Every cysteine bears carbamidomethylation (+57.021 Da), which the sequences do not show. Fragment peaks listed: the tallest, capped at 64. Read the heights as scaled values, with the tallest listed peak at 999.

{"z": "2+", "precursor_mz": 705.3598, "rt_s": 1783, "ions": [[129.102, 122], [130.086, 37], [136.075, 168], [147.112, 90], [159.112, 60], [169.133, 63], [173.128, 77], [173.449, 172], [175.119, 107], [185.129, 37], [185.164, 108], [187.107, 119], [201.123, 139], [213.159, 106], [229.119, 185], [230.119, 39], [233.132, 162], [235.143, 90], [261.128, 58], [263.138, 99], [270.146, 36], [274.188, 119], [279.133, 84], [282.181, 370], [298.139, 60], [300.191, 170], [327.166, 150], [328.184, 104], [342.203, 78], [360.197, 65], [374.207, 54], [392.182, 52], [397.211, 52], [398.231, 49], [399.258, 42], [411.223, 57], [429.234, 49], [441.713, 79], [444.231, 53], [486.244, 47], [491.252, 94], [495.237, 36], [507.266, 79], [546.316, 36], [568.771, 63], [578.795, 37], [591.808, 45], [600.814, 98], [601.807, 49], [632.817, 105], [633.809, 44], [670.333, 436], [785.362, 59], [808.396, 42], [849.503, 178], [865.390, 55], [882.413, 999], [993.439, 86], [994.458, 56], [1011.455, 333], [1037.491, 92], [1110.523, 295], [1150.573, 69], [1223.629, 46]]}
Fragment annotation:
- 175.119: y1
- 360.197: y3
- 507.266: y4
- 670.333: y5
- 785.362: y6
- 882.413: y7
- 441.713: y7(2+)
- 1011.455: y8
- 1110.523: y9
- 1223.629: y10
- 187.107: b2
- 300.191: b3
- 399.258: b4
- 865.390: y7-NH3
- 993.439: y8-H2O
- 282.181: b3-H2O
- 159.112: a2
- 173.128: SI-CO internal
- 185.164: IV-CO internal
- 201.123: SI internal
- 213.159: IV internal
- 229.119: VE internal
- 342.203: IVE internal
- 429.234: SIVE internal
- 136.075: imm Y
Peptide call: VSIVEPDYFANR, confident
PTMs: none; Formula: C64H96N16O20; Precursor error: +4.5 ppm; Matched intensity: 60%; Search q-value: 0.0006; Protein: Aminotransferase, class I/II (HMPREF0397_0248, D5RAL3); Residues: 126-137; Protein's organism: Fusobacterium nucleatum; Stretches of unproven order: V1-S2, A10-N11

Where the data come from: The sample was obtained from Fusobacterium nucleatum subsp. nucleatum ATCC 23726. The sample: strain: ATCC 23726. Proteins were digested with trypsin. MS instrument: Orbitrap Fusion | fragmentation: HCD.